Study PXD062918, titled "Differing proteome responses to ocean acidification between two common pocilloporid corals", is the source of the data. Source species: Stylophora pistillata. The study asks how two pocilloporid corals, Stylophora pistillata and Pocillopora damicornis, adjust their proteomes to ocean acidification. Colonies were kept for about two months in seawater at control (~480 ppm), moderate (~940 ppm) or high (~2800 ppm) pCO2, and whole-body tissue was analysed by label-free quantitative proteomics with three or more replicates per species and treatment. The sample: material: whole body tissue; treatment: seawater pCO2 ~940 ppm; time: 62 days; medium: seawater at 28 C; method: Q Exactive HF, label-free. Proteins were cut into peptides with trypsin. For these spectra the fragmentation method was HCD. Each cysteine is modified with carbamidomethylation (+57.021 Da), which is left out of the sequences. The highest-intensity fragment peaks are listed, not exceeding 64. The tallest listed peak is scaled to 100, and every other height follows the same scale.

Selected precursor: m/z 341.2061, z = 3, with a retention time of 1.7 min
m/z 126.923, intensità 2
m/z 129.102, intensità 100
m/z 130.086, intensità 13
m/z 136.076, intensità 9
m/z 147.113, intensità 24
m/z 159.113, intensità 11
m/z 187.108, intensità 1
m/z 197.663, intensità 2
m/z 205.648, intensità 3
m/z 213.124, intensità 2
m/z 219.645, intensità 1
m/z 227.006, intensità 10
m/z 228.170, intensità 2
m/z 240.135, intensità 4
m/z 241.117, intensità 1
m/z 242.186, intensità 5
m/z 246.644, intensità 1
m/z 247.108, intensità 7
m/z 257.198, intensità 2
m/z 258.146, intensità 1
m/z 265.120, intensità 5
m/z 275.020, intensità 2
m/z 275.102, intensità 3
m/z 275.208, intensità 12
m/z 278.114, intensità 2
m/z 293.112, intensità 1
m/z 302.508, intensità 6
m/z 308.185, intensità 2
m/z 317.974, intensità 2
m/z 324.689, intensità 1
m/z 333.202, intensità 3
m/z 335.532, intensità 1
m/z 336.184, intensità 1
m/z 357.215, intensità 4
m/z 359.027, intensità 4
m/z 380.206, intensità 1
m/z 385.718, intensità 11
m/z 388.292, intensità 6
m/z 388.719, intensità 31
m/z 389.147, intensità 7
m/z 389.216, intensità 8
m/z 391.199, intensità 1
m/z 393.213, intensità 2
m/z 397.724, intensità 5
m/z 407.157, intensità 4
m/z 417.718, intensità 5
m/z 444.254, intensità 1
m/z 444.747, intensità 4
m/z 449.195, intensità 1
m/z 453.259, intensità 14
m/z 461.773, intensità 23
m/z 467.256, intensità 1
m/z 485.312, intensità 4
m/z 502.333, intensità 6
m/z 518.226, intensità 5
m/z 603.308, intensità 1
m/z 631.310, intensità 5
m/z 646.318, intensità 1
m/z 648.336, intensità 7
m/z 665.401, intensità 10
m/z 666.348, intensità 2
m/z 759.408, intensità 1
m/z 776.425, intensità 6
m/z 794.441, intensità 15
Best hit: VKEYNLKK
Probability correct: 99%
Runners-up: none
Mods: none; Formula: C47H80N12O13; Calculated monoisotopic mass: 1020.5968 Da; Error: -0.3 ppm; Matched intensity: 76%; Species: Stylophora pistillata; Precursor neutral mass: 1020.596 Da; Residues whose order the peaks leave open: none
Ion assignments: y1-H2O at 129.102, y1-NH3 at 130.086, immonium Y at 136.076, y1 at 147.113, b2 at 228.170, int KE-H2O at 240.135, int LK at 242.186, y2-H2O at 257.198, int KE at 258.146, int EY-CO at 265.120, int EY-H2O at 275.102, y2 at 275.208, int YN at 278.114, int EY at 293.112, y7³⁺ at 308.185, y5-NH3²⁺ at 324.689, y5²⁺ at 333.202, precursor-NH3³⁺ at 335.532, b3 at 357.215, y3 at 388.292, y6-H2O²⁺ at 388.719, int EYN-H2O at 389.147, y6-NH3²⁺ at 389.216, int YNL at 391.199, y6²⁺ at 397.724, int EYN at 407.157, y7-NH3²⁺ at 453.259, y7²⁺ at 461.773, y4-NH3 at 485.312, y4 at 502.333, y5 at 665.401, y6-H2O at 776.425, y6 at 794.441